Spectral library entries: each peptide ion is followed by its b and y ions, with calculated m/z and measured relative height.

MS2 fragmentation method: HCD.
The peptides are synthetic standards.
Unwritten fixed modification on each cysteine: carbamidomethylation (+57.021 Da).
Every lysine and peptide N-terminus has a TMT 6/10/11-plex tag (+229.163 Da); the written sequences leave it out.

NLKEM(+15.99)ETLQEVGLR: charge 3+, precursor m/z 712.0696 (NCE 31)
{175.119, 67} [y1+]
{444.293, 67} [y4+]
{472.302, 67} [b4++]
{781.437, 33} [b9++]
{814.478, 67} [y7+]
{845.958, 100} [b10++]
{915.526, 33} [y8+]
{924.003, 33} [b12++]
{980.545, 33} [b13++]

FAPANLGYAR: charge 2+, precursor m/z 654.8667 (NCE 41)
{175.119, 74} [y1+]
{246.156, 10} [y2+]
{377.239, 100} [b1+]
{409.219, 5} [y3+]
{431.233, 1} [y8++]
{448.276, 87} [b2+]
{466.241, 16} [y4+]
{545.328, 2} [b3+]
{579.325, 15} [y5+]
{616.366, 27} [b4+]
{693.368, 9} [y6+]
{730.409, 86} [b5+]
{764.405, 10} [y7+]
{843.493, 11} [b6+]
{861.458, 74} [y8+]
{900.514, 35} [b7+]
{932.495, 48} [y9+]
{1063.577, 6} [b8+]

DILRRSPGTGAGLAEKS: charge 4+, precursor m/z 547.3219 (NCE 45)
{106.050, 11} [y1+]
{295.194, 3} [b5+++]
{332.197, 1} [y4++]
{345.197, 59} [b1+]
{364.237, 5} [b4++]
{409.245, 2} [b9+++]
{428.252, 18} [b10+++]
{442.287, 5} [b5++]
{451.932, 15} [b11+++]
{458.281, 17} [b2+]
{463.308, 100} [y2+]
{470.939, 39} [b12+++]
{485.803, 2} [b6++]
{508.633, 7} [b13+++]
{532.312, 4} [b14+++]
{562.841, 3} [b8++]
{571.365, 10} [b3+]
{592.350, 60} [y3+]
{613.364, 6} [b9++]
{641.875, 21} [b10++]
{663.387, 91} [y4+]
{677.394, 28} [b11++]
{705.904, 54} [b12++]
{727.466, 5} [b4+]
{762.446, 6} [b13++]
{776.472, 4} [y5+]
{797.965, 2} [b14++]
{833.493, 3} [y6+]